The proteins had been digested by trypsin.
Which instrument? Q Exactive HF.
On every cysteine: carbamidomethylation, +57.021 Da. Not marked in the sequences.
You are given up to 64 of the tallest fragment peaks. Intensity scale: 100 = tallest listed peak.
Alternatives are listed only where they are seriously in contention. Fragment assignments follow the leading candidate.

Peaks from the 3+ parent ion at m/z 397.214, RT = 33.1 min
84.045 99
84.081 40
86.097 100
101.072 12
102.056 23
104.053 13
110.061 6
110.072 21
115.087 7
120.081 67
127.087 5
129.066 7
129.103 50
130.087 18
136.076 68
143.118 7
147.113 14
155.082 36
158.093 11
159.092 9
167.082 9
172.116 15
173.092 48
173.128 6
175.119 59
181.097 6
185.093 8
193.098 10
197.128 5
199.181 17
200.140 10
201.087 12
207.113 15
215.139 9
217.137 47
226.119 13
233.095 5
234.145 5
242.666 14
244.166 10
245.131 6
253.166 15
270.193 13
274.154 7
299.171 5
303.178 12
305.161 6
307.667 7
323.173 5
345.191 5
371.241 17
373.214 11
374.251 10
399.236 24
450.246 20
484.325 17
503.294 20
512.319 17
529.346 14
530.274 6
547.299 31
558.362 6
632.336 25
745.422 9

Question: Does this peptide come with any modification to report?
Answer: No modifications to list.

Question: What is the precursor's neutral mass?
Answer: 1188.620 Da, found by subtracting 1.00728 from the m/z and multiplying the difference by 3.

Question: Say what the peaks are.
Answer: 175.119 -> y1 +R, 374.251 -> y3 +AK, 503.294 -> y4 +E, 632.336 -> y5 +E, 745.422 -> y6 +L, 373.214 -> y6++, 201.087 -> b2 +AE, 158.093 -> y1-NH3, 307.667 -> y5-H2O++, 173.092 -> a2, 84.045 -> E-H2O immonium, 84.081 -> K-NH3 immonium, 86.097 -> L/I immonium, 102.056 -> E immonium, 104.053 -> M immonium

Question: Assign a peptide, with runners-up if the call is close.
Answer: AEMLLEEAKR
Estimated confidence: 99%
Runners-up: n/a